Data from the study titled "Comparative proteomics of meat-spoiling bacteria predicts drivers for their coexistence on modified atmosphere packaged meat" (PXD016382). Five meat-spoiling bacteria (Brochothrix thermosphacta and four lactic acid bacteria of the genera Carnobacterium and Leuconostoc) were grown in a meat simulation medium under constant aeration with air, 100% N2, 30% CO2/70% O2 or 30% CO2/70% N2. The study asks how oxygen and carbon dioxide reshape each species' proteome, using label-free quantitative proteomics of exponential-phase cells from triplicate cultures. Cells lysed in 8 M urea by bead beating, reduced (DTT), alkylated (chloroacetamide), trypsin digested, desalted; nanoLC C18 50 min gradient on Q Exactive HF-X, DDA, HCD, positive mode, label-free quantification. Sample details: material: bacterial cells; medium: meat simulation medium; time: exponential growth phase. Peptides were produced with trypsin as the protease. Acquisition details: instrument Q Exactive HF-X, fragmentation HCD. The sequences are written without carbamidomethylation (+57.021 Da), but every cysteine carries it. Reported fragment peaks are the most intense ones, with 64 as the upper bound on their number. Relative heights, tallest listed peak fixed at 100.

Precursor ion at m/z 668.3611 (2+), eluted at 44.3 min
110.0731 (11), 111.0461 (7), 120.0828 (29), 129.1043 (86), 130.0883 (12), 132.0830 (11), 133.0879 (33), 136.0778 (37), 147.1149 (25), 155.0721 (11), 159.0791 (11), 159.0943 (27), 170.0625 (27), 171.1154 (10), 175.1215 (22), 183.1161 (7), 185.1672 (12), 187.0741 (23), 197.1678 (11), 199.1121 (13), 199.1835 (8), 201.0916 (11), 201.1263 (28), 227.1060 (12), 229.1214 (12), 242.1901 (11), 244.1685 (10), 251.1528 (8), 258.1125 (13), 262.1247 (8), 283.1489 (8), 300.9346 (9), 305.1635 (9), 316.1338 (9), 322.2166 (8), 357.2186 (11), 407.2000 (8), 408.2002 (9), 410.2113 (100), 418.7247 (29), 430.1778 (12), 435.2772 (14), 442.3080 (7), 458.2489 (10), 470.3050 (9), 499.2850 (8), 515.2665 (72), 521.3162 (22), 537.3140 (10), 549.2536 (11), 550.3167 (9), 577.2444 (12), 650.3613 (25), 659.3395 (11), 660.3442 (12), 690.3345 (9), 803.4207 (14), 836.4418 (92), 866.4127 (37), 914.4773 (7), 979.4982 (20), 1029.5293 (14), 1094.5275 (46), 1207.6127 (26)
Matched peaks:
175.12,y1+ +R
435.28,y3+ +FI
866.41,y7+
979.50,y8+ +I
1094.53,y9+ +D
1207.61,y10+ +L
242.19,b2+ +KL
357.22,b3+ +D
470.31,b4+ +I
442.31,a4+
120.08,imm(F)
Plausible peptides: {"KLDISNDDFIR": 0.99}
Chemical formula: C58H94N16O20; Backbone bonds with an ion: 6 of 10; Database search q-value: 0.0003; Organism: Brochothrix thermosphacta; Measured neutral mass: 1334.708 Da